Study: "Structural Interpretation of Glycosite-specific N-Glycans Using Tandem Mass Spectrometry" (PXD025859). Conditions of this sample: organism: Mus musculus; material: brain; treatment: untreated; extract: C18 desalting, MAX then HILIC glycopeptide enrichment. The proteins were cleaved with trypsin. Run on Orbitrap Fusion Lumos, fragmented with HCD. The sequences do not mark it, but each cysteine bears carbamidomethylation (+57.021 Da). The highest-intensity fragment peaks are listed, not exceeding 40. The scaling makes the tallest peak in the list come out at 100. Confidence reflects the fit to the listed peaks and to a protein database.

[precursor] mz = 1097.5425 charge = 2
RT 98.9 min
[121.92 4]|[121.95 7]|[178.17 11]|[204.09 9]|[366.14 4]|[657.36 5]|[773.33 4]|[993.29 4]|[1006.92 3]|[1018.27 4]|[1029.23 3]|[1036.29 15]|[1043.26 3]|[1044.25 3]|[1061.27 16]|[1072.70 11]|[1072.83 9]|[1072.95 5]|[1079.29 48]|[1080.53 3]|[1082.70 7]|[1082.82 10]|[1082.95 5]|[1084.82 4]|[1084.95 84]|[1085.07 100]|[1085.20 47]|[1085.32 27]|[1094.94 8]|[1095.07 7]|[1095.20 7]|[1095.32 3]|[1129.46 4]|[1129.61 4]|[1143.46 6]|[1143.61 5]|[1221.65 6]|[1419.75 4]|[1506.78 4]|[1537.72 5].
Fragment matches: y7 at 657.36, y13 at 1221.65, y15 +PT at 1419.75, y16 +S at 1506.78, b17 at 1537.72
Possible sequences: {"SQGGGDSVSPTPPEGLAPGVEAGK": "60%"}